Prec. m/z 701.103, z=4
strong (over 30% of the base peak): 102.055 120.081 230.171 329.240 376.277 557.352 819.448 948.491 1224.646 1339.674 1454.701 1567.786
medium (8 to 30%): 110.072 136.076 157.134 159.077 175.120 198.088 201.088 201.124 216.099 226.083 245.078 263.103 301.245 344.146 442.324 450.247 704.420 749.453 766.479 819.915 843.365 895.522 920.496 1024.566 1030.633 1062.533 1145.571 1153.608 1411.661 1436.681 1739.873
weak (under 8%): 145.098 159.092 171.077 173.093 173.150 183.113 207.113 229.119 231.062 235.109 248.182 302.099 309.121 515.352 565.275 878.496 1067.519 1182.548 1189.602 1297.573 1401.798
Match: [TMT6plex]-VIDFDENTALDDAEEESFRK[TMT6plex]
Confidence: 99%
Modified residues: a TMT 6/10/11-plex tag on the N-terminus and a TMT 6/10/11-plex tag on K20; Elemental formula: C116[13C]8H191N27[15N]2O44; Share of listed intensity explained: 85%; Backbone bonds with an ion: 17 of 19; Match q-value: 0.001; Species: Homo sapiens; Order not fixed by the main ion series: S17-R19
Peak labels:
- y1, 376.277
- y4, 766.479
- y5, 895.522
- y6, 1024.566
- y7, 1153.608
- y8, 1224.646
- y9, 1339.674
- y10, 1454.701
- y11, 1567.786
- y12^2, 819.915
- y13, 1739.873
- b1, 329.240
- b2, 442.324
- b3, 557.352
- b4, 704.420
- b5, 819.448
- b6, 948.491
- b7, 1062.533
- y2-17, 515.352
- y4-17, 749.453
- y5-17, 878.496
- y10-18, 1436.681
- b8-18, 1145.571
- a1, 301.245
- a6, 920.496
- internal-TA-28, 145.098
- internal-TA, 173.093
- internal-NT-18, 198.088
- internal-AE, 201.088
- internal-ID-28, 201.124
- internal-SF-28, 207.113
- internal-NT, 216.099
- internal-ID, 229.119
- internal-DD, 231.062
- internal-SF, 235.109
- internal-DE, 245.078
- internal-DF, 263.103
- internal-DDA, 302.099
- internal-LDD, 344.146
- immonium E, 102.055
- immonium F, 120.081
- tag ion, 230.171

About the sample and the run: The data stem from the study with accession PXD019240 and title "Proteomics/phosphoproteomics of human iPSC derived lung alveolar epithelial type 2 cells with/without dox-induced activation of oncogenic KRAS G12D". The sample comes from Homo sapiens. Sample conditions: strain: iPSC line with NKX2-1 GFP and SFTPC tdTomato reporters; material: iPSC-derived alveolar epithelial type 2 cells; genotype: doxycycline-inducible KRAS G12D in AAVS1; extract: whole proteome; tmt mix: doxycycline vs vehicle. Peptides were generated by digestion with trypsin. MS used: Q Exactive HF-X. Where isotope peaks gave a fragment's charge, it was converted to its singly charged m/z.